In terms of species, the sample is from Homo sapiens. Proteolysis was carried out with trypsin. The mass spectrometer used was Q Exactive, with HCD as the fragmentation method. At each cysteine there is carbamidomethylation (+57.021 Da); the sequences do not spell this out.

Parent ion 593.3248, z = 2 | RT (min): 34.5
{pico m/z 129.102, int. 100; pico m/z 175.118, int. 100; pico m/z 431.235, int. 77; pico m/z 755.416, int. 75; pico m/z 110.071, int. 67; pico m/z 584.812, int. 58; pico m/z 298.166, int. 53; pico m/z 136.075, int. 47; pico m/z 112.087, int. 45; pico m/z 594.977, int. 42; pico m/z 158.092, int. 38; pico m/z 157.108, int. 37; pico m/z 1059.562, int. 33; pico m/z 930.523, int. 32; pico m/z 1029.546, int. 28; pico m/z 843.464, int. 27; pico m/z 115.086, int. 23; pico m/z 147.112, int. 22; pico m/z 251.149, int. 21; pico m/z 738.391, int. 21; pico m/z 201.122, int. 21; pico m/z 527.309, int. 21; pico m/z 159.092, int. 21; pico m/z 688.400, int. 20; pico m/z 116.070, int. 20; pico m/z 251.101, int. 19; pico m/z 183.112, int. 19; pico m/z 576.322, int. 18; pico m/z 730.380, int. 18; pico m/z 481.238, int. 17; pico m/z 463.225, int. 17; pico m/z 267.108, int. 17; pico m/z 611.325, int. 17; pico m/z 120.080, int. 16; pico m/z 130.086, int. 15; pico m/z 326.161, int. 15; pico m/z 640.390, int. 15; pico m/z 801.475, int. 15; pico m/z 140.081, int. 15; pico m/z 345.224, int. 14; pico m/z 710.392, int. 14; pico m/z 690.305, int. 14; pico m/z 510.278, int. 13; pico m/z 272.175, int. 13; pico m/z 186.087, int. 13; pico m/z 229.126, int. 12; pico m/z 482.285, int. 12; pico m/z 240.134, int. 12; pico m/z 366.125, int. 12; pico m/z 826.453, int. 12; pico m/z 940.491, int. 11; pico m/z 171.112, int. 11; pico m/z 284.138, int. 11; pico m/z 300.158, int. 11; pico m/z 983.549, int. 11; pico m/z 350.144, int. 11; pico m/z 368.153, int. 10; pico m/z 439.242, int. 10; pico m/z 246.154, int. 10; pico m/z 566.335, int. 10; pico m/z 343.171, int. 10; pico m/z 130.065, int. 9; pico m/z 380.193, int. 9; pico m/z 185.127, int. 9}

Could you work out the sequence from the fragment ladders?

The precursor at m/z 593.3248 with charge 2+ has a neutral mass of 1184.635 Da.

y series, C-terminal residue first, counted from water plus a proton (19.018):
y1 175.118: +156.100 = R
y2 246.154: +71.036 = A
y4 431.235: +185.081 = maybe A + N, or G + Q; order not shown
y? 730.380: +299.145 = maybe L/I + W; order not shown
y? 843.464: +113.084 = L/I
y? 1029.546: +186.082 = W
How far from the last y ion to MH+? 156.10 = R

b fragments, read from the N-terminus, starting with one proton (1.007):
b? 527.309: +526.302 = a gap of unknown composition
b? 640.390: +113.081 = L/I
b? 755.416: +115.026 = D
b? 826.453: +71.037 = A
b? 940.491: +114.038 = N
From the last b ion up to MH+ less water: 227.14 = maybe A + R, or L/I + N, or Q + V; order not shown

From b 527.309, y 730.380 and the neutral mass: 71.04 = A

The assignment is RWLAIDANAR, and calculation gives its mass as 1184.641 Da. Caveat: nothing in these steps tells L from I.

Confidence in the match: 0.99
Fragment matches: {"112.09": "immonium R-NH3", "157.11": "y1-H2O", "158.09": "y1-NH3", "159.09": "immonium W", "175.12": "y1", "229.13": "y2-NH3", "246.15": "y2", "326.16": "b2-NH3", "343.17": "y3-NH3", "431.24": "y4", "439.24": "b3-NH3", "510.28": "b4-NH3", "527.31": "b4", "584.81": "precursor-NH3^2", "640.39": "b5", "730.38": "y7", "738.39": "b6-NH3", "755.42": "b6", "826.45": "b7", "843.46": "y8", "940.49": "b8", "1029.55": "y9"}